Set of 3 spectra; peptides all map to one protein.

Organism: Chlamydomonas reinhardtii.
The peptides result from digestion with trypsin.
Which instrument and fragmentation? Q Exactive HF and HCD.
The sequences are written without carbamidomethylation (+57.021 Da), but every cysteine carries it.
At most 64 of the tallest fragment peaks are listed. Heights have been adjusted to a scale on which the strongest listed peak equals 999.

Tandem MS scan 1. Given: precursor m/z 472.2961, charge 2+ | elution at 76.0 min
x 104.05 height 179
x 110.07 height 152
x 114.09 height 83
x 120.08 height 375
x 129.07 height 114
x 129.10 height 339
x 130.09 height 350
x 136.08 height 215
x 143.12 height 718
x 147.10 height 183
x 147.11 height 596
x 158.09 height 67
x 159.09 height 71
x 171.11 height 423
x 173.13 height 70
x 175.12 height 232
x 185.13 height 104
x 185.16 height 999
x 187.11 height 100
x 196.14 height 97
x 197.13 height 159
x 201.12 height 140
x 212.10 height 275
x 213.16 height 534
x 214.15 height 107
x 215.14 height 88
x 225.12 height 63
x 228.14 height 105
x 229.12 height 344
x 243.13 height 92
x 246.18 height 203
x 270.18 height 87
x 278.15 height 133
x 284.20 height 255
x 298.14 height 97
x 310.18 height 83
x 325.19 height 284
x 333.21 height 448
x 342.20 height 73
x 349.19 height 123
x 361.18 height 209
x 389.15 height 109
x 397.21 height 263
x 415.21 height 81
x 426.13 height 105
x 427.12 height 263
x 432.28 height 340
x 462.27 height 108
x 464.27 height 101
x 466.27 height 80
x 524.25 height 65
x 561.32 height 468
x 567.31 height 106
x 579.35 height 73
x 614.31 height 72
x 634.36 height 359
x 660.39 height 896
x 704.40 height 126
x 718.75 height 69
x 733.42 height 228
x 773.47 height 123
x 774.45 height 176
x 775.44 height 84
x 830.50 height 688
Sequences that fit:
1) LGIVEVSVK: confident
Fragment ions:
| m/z | ion |
|---|---|
| 129.10 | y1-H2O |
| 130.09 | y1-NH3 |
| 143.12 | a2 |
| 147.11 | y1 |
| 171.11 | b2 |
| 246.18 | y2 |
| 270.18 | internal-GIV |
| 284.20 | b3 |
| 333.21 | y3 |
| 342.20 | internal-IVE |
| 432.28 | y4 |
| 561.32 | y5 |
| 660.39 | y6 |
| 773.47 | y7 |
| 830.50 | y8 |

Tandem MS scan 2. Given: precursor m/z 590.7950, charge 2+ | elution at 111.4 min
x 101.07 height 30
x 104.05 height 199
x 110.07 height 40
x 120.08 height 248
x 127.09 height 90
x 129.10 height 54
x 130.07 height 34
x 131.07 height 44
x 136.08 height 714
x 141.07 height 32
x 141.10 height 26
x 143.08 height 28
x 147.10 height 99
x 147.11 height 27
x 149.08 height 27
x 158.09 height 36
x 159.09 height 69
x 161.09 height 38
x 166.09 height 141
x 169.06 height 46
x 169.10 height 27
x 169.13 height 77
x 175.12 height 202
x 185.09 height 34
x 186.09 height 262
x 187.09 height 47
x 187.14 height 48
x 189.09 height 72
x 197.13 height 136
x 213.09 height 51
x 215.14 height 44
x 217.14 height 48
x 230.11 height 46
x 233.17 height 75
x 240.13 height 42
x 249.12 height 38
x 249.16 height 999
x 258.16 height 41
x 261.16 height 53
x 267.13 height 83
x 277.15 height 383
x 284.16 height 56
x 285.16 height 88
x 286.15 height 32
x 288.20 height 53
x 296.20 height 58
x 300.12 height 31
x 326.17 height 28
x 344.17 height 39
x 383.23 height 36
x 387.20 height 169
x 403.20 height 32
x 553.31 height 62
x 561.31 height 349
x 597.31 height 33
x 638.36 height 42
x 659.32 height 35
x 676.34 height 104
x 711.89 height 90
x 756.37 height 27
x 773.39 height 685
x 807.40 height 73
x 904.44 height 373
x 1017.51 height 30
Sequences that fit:
1) YIMPDSLWR: confident
Fragment ions:
| m/z | ion |
|---|---|
| 104.05 | imm(M) |
| 136.08 | imm(Y) |
| 158.09 | y1-NH3 |
| 159.09 | imm(W) |
| 175.12 | y1 |
| 185.09 | internal-PD-CO |
| 213.09 | internal-PD |
| 249.16 | a2 |
| 277.15 | b2 |
| 300.12 | internal-PDS |
| 344.17 | y2-NH3 |
| 387.20 | y6(2+) |
| 561.31 | y4 |
| 659.32 | y5-NH3 |
| 676.34 | y5 |
| 756.37 | y6-NH3 |
| 773.39 | y6 |
| 904.44 | y7 |
| 1017.51 | y8 |

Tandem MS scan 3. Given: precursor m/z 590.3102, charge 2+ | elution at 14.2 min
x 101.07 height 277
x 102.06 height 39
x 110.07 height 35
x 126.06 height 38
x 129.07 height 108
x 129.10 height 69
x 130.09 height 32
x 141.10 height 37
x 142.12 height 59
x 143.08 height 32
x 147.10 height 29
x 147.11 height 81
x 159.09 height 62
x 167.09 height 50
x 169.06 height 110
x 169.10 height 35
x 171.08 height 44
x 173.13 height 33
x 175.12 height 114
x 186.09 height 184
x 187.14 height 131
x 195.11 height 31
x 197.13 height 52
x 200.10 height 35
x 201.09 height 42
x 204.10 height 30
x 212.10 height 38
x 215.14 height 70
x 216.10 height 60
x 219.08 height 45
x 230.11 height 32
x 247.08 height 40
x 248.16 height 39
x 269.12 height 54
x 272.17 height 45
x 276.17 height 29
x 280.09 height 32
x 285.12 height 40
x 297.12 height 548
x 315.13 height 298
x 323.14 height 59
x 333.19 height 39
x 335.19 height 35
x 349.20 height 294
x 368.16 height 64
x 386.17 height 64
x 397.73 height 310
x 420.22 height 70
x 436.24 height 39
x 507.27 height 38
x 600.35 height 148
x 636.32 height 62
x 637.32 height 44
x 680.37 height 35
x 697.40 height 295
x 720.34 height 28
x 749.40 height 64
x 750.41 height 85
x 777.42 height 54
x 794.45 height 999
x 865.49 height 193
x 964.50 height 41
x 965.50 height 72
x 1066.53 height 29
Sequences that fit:
1) EGQAPPPNITR: confident
Fragment ions:
| m/z | ion |
|---|---|
| 101.07 | imm(Q) |
| 102.06 | a1 |
| 141.10 | internal-AP-CO |
| 169.06 | b2-H2O |
| 169.10 | internal-AP |
| 175.12 | y1 |
| 186.09 | internal-GQ |
| 187.14 | internal-IT-CO |
| 195.11 | internal-PP |
| 197.13 | internal-IT-H2O |
| 200.10 | internal-QA |
| 212.10 | internal-PN |
| 215.14 | internal-IT |
| 276.17 | y2 |
| 297.12 | b3-H2O |
| 315.13 | b3 |
| 349.20 | y6(2+) |
| 368.16 | b4-H2O |
| 386.17 | b4 |
| 397.73 | y7(2+) |
| 600.35 | y5 |
| 680.37 | y6-NH3 |
| 697.40 | y6 |
| 777.42 | y7-NH3 |
| 794.45 | y7 |
| 865.49 | y8 |

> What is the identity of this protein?
Uncharacterized protein (CHLRE_16g680342v5, A0A2K3CVY4).

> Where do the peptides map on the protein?
EGQAPPPNITR (53-63), LGIVEVSVK (91-99), YIMPDSLWR (309-317).

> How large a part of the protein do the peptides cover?
The sequence coverage is 29 of 585 residues, equal to 5%.